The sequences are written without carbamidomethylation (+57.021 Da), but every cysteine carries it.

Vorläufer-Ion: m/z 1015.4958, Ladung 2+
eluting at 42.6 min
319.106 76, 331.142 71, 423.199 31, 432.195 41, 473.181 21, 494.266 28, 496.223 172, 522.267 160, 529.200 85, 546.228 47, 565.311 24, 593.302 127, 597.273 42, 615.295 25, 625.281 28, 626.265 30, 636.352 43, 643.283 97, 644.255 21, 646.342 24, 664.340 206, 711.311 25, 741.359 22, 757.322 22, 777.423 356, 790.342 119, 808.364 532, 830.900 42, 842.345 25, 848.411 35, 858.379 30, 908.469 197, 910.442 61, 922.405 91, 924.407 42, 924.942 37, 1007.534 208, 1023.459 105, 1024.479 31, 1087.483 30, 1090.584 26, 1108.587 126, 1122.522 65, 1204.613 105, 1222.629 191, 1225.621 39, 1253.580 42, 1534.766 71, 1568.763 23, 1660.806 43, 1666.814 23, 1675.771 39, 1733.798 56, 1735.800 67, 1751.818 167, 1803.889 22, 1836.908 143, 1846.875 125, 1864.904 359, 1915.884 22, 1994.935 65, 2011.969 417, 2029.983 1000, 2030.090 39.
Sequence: LGDHVAAIMVTNPNTCGLF
Reliability: near certain, 99%
Molecular formula: C88H140N24O27S2; Theoretical neutral mass: 2028.9761 Da; Precursor error: +0.5 ppm; Share of listed intensity explained: 75%; Cleavages seen: 14 of 18; Protein's organism: Caulobacter vibrioides; Neutral mass: 2028.977 Da
Peak identities:
ion	m/z
parent	2029.983
y7	808.364
b18	1864.904
b8	777.423
b10	1007.534
b7	664.340
b9	908.469
b12	1222.629
y4	496.223
b17	1751.818
b5	522.267
a18	1836.908
b6	593.302
b11	1108.587
b18-H2O	1846.875
y9	1023.459
b12-H2O	1204.613
internal PNTCGL	643.283
y8	922.405
internal TCG	319.106
b15	1534.766
internal CGL	331.142
y10	1122.522
b17-H2O	1733.798
y11	1253.580
y5	597.273
b4	423.199
b11-H2O	1090.584
y6	711.311
a6	565.311
internal PNTC	473.181

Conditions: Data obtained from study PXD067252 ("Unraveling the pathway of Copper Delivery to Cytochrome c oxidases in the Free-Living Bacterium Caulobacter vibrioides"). Sample source (organism): Caulobacter vibrioides NA1000. Recorded for this sample: strain: NA1000; material: whole cells. Peptides were generated by digestion with trypsin. The spectra were recorded on timsTOF Pro.